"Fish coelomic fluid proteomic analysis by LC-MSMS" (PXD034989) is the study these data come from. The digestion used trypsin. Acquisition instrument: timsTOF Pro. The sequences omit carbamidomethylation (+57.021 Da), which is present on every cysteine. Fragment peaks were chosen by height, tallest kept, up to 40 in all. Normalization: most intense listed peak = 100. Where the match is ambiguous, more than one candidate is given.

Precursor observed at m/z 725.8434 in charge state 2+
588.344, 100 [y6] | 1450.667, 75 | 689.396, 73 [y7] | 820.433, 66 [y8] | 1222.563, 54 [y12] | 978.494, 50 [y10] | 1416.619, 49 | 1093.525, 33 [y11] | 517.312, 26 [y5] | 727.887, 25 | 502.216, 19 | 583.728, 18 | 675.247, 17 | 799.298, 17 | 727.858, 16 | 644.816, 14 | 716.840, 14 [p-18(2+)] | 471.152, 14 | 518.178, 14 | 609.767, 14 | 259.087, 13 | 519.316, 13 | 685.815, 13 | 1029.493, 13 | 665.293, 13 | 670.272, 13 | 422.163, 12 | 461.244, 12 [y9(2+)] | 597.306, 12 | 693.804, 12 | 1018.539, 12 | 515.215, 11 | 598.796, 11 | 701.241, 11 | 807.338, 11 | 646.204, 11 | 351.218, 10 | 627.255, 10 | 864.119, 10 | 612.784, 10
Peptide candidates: {"VEEDGTMTATAIGR": "high, 99%"}
Modified residues: none; Error: -3.2 ppm; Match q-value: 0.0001; Order not shown by the fragments: V1-E2, T10-R14